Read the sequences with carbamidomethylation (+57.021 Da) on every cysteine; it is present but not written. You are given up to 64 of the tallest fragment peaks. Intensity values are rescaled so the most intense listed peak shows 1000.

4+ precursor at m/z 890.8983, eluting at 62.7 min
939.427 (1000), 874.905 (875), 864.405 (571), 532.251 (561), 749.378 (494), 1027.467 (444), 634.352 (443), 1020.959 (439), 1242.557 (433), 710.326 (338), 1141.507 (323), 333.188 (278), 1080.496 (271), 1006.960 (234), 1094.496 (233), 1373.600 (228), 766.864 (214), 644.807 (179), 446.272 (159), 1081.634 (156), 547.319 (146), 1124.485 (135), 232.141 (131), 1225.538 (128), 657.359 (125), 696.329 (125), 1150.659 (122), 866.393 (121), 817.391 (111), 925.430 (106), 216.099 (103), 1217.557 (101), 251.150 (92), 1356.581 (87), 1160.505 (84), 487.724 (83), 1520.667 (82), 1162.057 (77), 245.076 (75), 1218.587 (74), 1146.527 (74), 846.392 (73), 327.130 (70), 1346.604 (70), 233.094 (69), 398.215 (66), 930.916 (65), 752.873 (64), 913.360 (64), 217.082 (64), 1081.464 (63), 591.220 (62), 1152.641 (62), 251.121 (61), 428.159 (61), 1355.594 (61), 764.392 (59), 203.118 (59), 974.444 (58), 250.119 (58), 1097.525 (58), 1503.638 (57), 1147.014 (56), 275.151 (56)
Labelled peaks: 232.141 (y2 +GR), 333.188 (y3 +T), 446.272 (y4 +I), 547.319 (y5 +T), 634.352 (y6 +S), 749.378 (y7 +D), 864.405 (y8 +D), 1027.467 (y9 +Y), 1141.507 (y10 +N), 1242.557 (y11 +T), 1373.600 (y12 +M), 1520.667 (y13 +F), 532.251 (b4), 974.444 (b8), 487.724 (b8(2+)), 1217.557 (b11 +SVG), 644.807 (b12(2+) +A), 710.326 (b13(2+) +M), 766.864 (b14(2+) +L), 817.391 (b15(2+) +T), 874.905 (b16(2+) +D), 939.427 (b17(2+) +E), 1020.959 (b18(2+) +Y), 1094.496 (b19(2+) +F), 846.392 (y8-H2O), 1124.485 (y10-NH3), 1225.538 (y11-NH3), 1355.594 (y12-H2O), 1356.581 (y12-NH3), 1503.638 (y13-NH3), 866.393 (b16-NH3(2+)), 930.916 (b17-NH3(2+)), 216.099 (int TN), 217.082 (int TD), 233.094 (int MT), 245.076 (int DE)
Top hit: RYPN(deam)GNRDSVGAMLTDEYFMTNYDDSTITGR, 95%
Calculated mass: 3559.5620 Da; Mass error: +0.6 ppm; Matched intensity: 78%; Backbone bonds with an ion: 21 of 30; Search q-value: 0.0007; Organism: Leishmania mexicana; Precursor neutral mass: 3559.564 Da

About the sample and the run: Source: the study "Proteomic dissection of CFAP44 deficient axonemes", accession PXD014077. The biological material was derived from Leishmania mexicana MHOM/GT/2001/U1103. Recorded for this sample: strain: MHOM/GT/2001/U1103 Cas9 T7; material: flagellar skeletons (axonemes) of promastigotes; genotype: parental (Cas9 T7); extract: detergent- and salt-insoluble flagellar skeleton fraction. Digestion of the proteins employed trypsin. Fragmentation by HCD; spectra measured on Q Exactive.